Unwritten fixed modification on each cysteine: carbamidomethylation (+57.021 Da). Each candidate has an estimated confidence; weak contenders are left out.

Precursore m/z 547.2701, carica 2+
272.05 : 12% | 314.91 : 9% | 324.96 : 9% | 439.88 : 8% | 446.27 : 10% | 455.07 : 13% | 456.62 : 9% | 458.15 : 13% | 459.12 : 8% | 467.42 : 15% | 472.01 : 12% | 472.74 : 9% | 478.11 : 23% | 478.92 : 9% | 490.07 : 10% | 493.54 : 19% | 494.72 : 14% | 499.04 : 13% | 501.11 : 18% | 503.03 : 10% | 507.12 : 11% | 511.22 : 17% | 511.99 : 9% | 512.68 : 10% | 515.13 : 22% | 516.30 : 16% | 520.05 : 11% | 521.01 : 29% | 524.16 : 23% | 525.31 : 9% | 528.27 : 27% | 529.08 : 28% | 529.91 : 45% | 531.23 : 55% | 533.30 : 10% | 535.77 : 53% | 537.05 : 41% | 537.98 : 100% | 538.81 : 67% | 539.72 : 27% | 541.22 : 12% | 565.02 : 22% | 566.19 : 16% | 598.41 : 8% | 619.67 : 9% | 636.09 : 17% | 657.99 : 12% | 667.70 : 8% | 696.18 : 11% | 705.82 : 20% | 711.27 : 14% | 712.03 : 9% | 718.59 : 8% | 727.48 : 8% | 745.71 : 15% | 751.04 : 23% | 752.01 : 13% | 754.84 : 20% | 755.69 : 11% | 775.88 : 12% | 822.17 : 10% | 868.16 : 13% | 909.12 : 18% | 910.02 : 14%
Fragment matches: 272.05 (b3); 314.91 (a4); 324.96 (b4-H2O); 458.15 (b5); 478.11 (y4); 478.92 (y4 13C); 529.08 (b6); 537.98 (parent-H2O^2); 565.02 (y5); 636.09 (y6); 751.04 (y7); 752.01 (y7 13C); 822.17 (y8); 909.12 (y9); 910.02 (y9 13C)
Leading candidate: IASADASGM(+15.99)VR (confidence 99%)
Formula: C43H76N14O17S | Monoisotopic mass: 1092.5234 Da | Error: +2.1 ppm | Share of listed intensity explained: 27% | Bonds covered: 6 of 10 | Peptide ends: one end was not made by the enzyme

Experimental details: The protein sample was treated with trypsin for digestion. Fragmentation: CID. Fragments were measured at unit resolution, so match them within 0.5 m/z.